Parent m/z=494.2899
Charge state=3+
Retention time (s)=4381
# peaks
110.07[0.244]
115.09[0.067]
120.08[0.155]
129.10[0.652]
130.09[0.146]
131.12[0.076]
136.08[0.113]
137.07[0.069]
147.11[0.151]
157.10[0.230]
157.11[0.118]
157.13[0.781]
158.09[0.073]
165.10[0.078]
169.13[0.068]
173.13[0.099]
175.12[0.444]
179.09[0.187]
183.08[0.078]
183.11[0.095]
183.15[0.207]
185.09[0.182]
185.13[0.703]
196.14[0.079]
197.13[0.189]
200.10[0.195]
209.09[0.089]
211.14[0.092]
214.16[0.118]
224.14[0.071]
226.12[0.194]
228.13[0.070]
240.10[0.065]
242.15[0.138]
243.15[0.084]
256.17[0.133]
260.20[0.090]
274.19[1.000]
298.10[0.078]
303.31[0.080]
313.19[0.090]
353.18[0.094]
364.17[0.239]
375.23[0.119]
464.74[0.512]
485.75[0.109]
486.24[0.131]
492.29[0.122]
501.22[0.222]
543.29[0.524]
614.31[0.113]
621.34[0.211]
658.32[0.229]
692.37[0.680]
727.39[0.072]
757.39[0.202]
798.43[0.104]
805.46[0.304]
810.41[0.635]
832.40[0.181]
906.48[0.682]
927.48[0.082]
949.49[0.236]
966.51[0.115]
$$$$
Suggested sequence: IALALNKVDGPDVR (prob. 90%)
Modifications: none | Calculated mass: 1479.8409 Da | Error: +4.7 ppm | Matched intensity: 31% | Bonds covered: 6 of 13 | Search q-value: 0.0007 | Source protein: SEC31 homolog A, COPII coat complex component (Sec31a, S4R192) | Taxon: Mus musculus | Residues whose order the peaks leave open: I1-A2, L3-K7, G10-D12
What each peak is:
y1-H2O 157.11
a2 157.13
y1-NH3 158.09
y1 175.12
b2 185.13
int. ALA 256.17
y2 274.19
y5 543.29
y6 658.32
y7 757.39
Probably co-isolated: SPIAEAVFR, 2+, precursor 495.28. Ions: b2 185.09, y4 492.29, y5 621.34, y6 692.37, y7 805.46

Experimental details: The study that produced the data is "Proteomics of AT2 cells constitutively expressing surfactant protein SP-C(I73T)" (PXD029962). Origin (species): Mus musculus. Digestion of the proteins employed trypsin. Instrument: Q Exactive HF, HCD.